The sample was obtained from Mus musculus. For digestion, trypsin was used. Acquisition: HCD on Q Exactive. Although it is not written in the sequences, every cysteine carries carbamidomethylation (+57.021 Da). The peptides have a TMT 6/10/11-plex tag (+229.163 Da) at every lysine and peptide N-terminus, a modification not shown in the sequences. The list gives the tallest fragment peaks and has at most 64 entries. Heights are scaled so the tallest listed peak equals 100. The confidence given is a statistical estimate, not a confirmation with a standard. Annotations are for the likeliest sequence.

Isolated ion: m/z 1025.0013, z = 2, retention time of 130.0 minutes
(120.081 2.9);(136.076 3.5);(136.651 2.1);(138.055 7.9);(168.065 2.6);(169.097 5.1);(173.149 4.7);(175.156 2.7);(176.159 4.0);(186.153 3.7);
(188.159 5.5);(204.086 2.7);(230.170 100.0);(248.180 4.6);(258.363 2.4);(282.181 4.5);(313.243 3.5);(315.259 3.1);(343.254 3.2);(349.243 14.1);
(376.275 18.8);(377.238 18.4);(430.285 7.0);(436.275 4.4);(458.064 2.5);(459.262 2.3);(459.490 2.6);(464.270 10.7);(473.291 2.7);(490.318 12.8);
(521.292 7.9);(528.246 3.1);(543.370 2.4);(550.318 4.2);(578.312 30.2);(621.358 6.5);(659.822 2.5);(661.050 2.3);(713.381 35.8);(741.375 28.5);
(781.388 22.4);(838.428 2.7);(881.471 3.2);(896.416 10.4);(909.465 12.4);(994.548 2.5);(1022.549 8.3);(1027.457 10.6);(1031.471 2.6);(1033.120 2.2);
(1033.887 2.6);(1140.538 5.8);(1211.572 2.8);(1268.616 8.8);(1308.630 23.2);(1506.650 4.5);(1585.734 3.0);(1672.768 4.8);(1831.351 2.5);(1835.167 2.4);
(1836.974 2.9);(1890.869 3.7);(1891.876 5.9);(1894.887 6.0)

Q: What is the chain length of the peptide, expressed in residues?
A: The peptide is 14 residues long.

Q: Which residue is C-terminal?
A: Lysine (K)

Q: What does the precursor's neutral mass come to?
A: Neutral mass = 2 × (m/z − 1.00728) = 2047.988 Da.

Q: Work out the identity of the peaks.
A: 376.28 = y1, 490.32 = y2, 621.36 = y3, 781.39 = y4, 896.42 = y5, 1027.46 = y6, 1140.54 = y7, 1211.57 = y8, 1308.63 = y9, 1585.73 = y12, 1672.77 = y13, 377.24 = b1, 464.27 = b2, 521.29 = b3, 578.31 = b4, 741.38 = b5, 838.43 = b6, 909.47 = b7, 1022.55 = b8, 1268.62 = b10, 473.29 = y2-NH3, 349.24 = a1, 436.28 = a2, 550.32 = a4, 713.38 = a5, 881.47 = a7, 994.55 = a8, 169.10 = internal-PA, 282.18 = internal-PAL, 528.25 = internal-PALMD, 120.08 = F immonium, 136.08 = Y immonium, 230.17 = tag ion

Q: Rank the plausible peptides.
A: FSGGYPALMDCMNK
Est. probability: 0.99

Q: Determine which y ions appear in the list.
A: y1, y2, y3, y4, y5, y6, y7, y8, y9, y12 and y13.

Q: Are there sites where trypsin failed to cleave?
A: Zero.